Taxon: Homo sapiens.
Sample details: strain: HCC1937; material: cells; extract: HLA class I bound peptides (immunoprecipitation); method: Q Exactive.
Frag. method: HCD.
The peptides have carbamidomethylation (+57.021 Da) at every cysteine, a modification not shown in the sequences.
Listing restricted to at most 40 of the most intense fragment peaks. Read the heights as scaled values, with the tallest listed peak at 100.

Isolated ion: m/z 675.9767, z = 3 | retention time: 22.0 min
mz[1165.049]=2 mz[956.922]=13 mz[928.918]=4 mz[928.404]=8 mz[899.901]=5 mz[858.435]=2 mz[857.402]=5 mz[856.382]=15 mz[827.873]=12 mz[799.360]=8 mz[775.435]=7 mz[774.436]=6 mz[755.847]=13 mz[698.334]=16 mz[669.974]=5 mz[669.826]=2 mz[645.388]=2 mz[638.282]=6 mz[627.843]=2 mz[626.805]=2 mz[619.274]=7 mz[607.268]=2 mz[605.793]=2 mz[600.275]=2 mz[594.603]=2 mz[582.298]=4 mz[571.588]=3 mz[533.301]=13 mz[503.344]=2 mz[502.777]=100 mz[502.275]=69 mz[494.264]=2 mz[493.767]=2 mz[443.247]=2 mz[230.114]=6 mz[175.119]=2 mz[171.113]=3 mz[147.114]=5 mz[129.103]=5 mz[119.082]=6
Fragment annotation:
175.119,y1+ +R
669.826,y14++
698.334,y15++ +G
755.847,y16++ +N(deam)
799.360,y17++ +S
827.873,y18++ +G
856.382,y19++ +G
899.901,y20++ +S
928.404,y21++ +G
619.274,y21+++
956.922,y22++ +G
638.282,y22+++
171.113,b2+ +LG
669.974,precursor-H2O+++
Interpretation: LGGSGGSN(deam)GSSSGKTDSGGGSRR
Match confidence: 90%
Other possibilities: -
Modified residues: deamidation on N8
Cleavages seen: 10 of 22
Residues whose order the peaks leave open: S10-R22